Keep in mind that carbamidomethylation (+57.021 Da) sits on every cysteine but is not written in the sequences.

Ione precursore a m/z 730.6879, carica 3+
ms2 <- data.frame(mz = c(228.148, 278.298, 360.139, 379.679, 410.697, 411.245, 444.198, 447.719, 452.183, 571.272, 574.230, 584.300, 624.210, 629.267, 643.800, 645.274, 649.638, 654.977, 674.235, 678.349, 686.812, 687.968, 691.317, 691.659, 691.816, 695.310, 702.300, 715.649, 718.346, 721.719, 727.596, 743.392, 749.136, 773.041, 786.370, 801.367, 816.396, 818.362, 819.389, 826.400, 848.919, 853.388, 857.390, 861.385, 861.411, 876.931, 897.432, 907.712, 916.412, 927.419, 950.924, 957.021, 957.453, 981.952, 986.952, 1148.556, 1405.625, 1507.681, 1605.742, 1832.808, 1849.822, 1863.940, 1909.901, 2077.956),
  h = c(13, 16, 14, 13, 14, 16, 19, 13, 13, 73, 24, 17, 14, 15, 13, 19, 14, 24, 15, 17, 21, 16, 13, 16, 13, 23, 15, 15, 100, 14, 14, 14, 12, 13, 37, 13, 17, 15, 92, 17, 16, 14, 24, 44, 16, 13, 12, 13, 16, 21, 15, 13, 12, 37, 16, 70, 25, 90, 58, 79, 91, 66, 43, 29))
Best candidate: INIQDVTEESELTFCVHR (99%)
Mods: only the fixed ones | Share of listed intensity explained: 47% | Cleavages seen: 10 of 17 | Protein match: Galectin-3-binding protein A-like (LOC113047550, A0A6P6JXY7) | Neutral mass: 2189.042 Da
Matched peaks:
ion	m/z
y5	718.346
y6	819.389
y15	1849.822
y12	1507.681
y15-NH3	1832.808
y4	571.272
y9	1148.556
y14^2	861.385
y16^2	981.952
y16^3	654.977
y11-NH3^2	695.310
b5	584.300
y3	411.245
y15-H2O^2	916.412
int TEE	360.139
y6-H2O	801.367

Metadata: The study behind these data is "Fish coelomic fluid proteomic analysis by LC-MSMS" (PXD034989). The study characterises the proteome of rainbow trout coelomic fluid and looks for proteins that explain why salmonid eggs stay viable after ovulation. Coelomic fluid from three salmonid species was compared with ovarian fluid from non-salmonid fishes. Rainbow trout coelomic fluid was also fractionated by gel filtration and anion exchange, and the fractions that preserved egg viability were analysed. The sample was digested using trypsin. For these measurements the instrument was timsTOF Pro.